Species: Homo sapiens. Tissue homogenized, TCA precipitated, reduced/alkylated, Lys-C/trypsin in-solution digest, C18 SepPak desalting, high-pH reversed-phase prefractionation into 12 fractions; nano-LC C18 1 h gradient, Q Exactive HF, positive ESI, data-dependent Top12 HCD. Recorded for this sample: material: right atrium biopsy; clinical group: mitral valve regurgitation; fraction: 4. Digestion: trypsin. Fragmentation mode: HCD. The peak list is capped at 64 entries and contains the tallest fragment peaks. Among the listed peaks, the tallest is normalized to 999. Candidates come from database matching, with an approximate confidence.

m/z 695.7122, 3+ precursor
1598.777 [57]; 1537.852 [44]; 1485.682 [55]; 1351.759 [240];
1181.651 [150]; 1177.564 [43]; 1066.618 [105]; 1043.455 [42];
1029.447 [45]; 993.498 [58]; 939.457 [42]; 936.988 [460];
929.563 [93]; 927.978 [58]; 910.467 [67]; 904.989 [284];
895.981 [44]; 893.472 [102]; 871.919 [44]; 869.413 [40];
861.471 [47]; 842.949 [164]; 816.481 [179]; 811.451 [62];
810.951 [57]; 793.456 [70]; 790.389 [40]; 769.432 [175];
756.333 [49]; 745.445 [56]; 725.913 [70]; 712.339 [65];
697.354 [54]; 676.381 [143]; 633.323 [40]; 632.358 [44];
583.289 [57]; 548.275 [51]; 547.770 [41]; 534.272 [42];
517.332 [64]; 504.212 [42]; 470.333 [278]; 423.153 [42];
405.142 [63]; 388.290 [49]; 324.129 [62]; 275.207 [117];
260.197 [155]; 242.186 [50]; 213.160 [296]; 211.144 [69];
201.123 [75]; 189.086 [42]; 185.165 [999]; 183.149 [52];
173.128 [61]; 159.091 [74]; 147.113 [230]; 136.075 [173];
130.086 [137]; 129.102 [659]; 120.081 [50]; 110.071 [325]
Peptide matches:
- VISTM[Oxidation]SVGIDHLALDEIKK	secure, 99%
Chemical formula: C91H157N23O30S; Theoretical neutral mass: 2084.1187 Da; Mass error: -1.9 ppm; Share of listed intensity explained: 74%; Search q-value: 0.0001; Species: Homo sapiens
Fragment ions: 110.07 is immonium H, 129.10 is y1-H2O, 130.09 is y1-NH3, 147.11 is y1, 173.13 is internal-IS-CO, 185.17 is a2, 189.09 is internal-ST, 201.12 is internal-IS, 213.16 is b2, 242.19 is internal-IK, 275.21 is y2, 388.29 is y3, 423.15 is internal-STM[Oxidation]S, 517.33 is y4, 548.28 is b5, 632.36 is y5, 676.38 is y12++, 725.91 is y13++, 745.45 is y6, 769.43 is y14++, 810.95 is y15-CH4SO++, 811.45 is y15-CH4SO++ iso1, 816.48 is y7, 842.95 is y15++, 861.47 is y16-CH4SO++, 893.47 is y16++, 904.99 is y17-CH4SO++, 927.98 is y17-H2O++, 929.56 is y8, 936.99 is y17++, 1066.62 is y9, 1181.65 is y10, 1351.76 is y12, 1537.85 is y14